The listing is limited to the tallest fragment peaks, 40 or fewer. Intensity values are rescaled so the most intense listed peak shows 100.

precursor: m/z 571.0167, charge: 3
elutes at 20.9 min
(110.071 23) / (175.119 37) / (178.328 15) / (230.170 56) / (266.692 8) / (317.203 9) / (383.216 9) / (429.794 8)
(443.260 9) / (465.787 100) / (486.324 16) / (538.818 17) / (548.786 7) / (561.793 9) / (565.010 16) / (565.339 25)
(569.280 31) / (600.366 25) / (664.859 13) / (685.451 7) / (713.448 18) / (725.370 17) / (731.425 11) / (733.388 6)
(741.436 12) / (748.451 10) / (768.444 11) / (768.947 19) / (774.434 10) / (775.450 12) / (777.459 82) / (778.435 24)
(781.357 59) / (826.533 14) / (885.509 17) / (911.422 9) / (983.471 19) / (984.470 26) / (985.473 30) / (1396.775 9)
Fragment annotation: 175.119 is y1 | 266.692 is y2^2+ | 748.451 is y4 | 885.509 is y5 | 443.260 is y5^2+ | 486.324 is b2 | 600.366 is b3 | 713.448 is b4 | 826.533 is b5 | 731.425 is y4-NH3 | 685.451 is a4 | 565.010 is precursor-H2O^3+ | 565.339 is precursor-NH3^3+ | 110.071 is H immonium | 230.170 is intact tag
Candidate peptides:
1. K[TMT6plex]QNLLHSEK[TMT6plex]R (prob. 95%)
Mods: a TMT 6/10/11-plex tag on K1 and a TMT 6/10/11-plex tag on K9
Chemical formula: C69[13C]8H133N21[15N]2O20
Calculated mass: 1710.0306 Da
Backbone bonds with an ion: 7 of 9
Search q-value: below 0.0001
Order not shown by the fragments: K1-Q2, S7-E8

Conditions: The sample originates from Homo sapiens. Experimental condition: material: cultured cells. Peptides were generated by digestion with trypsin. Precursors were fragmented using HCD; instrument: Orbitrap Fusion Lumos.